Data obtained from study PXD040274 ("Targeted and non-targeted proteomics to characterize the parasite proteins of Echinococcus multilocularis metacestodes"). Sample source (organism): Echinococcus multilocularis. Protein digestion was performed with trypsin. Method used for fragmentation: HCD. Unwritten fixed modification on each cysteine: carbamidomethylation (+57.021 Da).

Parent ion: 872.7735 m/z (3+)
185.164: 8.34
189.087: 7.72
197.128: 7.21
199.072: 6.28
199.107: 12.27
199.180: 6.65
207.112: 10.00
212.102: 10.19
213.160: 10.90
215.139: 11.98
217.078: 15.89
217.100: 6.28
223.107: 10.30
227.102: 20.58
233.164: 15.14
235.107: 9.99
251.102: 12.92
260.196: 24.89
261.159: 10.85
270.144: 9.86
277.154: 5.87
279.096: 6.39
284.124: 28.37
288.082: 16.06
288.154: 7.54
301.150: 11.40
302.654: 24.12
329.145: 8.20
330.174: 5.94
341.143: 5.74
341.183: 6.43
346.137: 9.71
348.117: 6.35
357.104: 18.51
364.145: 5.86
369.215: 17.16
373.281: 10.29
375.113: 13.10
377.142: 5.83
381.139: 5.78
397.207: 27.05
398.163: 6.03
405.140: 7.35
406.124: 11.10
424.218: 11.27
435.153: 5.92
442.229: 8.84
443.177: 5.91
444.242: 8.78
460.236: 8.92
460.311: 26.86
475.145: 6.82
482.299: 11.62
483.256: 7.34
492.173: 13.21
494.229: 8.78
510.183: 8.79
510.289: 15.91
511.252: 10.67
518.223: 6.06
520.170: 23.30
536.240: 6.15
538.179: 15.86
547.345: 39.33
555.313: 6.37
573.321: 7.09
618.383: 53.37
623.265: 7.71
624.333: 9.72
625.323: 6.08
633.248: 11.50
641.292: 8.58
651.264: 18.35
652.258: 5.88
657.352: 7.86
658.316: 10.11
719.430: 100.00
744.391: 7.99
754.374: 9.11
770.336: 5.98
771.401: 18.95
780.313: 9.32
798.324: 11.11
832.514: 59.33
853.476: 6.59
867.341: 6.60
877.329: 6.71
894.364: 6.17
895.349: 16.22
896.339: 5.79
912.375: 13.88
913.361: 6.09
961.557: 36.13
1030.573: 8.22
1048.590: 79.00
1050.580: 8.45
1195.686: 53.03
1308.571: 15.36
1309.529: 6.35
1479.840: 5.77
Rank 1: DGDSYLFNPEGLLFSEITASSLLK (0.99)
Error: -0.8 ppm | Protein: Nervous system adducin (EmuJ_000240700, A0A087W1R4) | Residues: 156-179 | Species: Echinococcus multilocularis
Identified fragments: 197.128 (IT-H2O internal); 199.107 (PE-CO internal); 207.112 (FS-CO internal); 212.102 (NP internal); 215.139 (IT internal); 223.107 (SY-CO internal); 227.102 (PE internal); 233.164 (LF-CO internal); 235.107 (FS internal); 251.102 (SY internal); 260.196 (y2); 261.159 (LF internal); 270.144 (SSL-H2O internal); 277.154 (YL internal); 284.124 (PEG internal); 288.082 (b3); 288.154 (SSL internal); 341.143 (NPE internal); 357.104 (b4-H2O); 373.281 (y3); 375.113 (b4); 397.207 (PEGL internal); 460.311 (y4); 510.183 (a5); 510.289 (PEGLL internal); 511.252 (SYLF internal); 520.170 (b5-H2O); 538.179 (b5); 547.345 (y5); 618.383 (y6); 623.265 (a6); 633.248 (b6-H2O); 651.264 (b6); 719.430 (y7); 770.336 (a7); 780.313 (b7-H2O); 798.324 (b7); 832.514 (y8); 894.364 (b8-H2O); 895.349 (b8-NH3); 912.375 (b8); 961.557 (y9); 1030.573 (y10-H2O); 1048.590 (y10); 1308.571 (b12)